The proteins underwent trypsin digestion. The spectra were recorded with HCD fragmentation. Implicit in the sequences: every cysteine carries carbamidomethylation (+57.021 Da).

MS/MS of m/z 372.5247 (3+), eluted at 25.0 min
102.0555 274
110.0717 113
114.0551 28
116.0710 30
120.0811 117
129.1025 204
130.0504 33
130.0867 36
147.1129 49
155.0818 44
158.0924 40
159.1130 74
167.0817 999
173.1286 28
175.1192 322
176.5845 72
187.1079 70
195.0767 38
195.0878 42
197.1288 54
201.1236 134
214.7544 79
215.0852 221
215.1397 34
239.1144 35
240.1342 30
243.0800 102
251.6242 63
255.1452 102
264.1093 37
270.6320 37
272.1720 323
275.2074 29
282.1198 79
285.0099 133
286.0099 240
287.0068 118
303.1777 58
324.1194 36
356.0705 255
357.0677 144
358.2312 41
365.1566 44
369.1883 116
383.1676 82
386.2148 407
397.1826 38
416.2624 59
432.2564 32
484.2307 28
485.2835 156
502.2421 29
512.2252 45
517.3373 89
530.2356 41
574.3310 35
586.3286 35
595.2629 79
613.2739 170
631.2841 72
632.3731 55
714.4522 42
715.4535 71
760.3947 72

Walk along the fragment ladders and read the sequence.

For the precursor at m/z 372.5247 in charge state 3+, the neutral mass is 1114.552 Da.

y series, reading in from the C-terminus, initial value water plus a proton (19.018):
y1 175.1192: +156.1014 = R
y2 272.1720: +97.0528 = P
y3 386.2148: +114.0428 = N
y4 485.2835: +99.0687 = V
y5 586.3286: +101.0451 = T
Taking the last y ion from MH+ leaves 529.23 = residues not identified by this step

Beginning at a proton (1.007), read the b ions from the N-terminus:
b? 282.1198: +281.1125 = residues not identified by this step
b? 383.1676: +101.0478 = T
b? 530.2356: +147.0680 = F
b? 631.2841: +101.0485 = T

So far the sequence reads [gap 281.1125]TFTVNPR, with masses in place of the unread parts.

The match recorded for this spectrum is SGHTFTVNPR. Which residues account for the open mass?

SGH accounts for the 281.1125 gap (calc. 281.112).
Whole peptide: calculated 1114.552 Da, measured 1114.552.

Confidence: almost certain, 99%
Marked peaks: [(110.07, "Imm-H"), (120.08, "Imm-F"), (158.09, "y1-NH3"), (175.12, "y1"), (255.15, "y2-NH3"), (264.11, "b3-H2O"), (272.17, "y2"), (282.12, "b3"), (365.16, "b4-H2O"), (369.19, "y3-NH3"), (383.17, "b4"), (386.21, "y3"), (485.28, "y4"), (502.24, "a5"), (512.23, "b5-H2O"), (530.24, "b5"), (586.33, "y5"), (613.27, "b6-H2O"), (631.28, "b6")]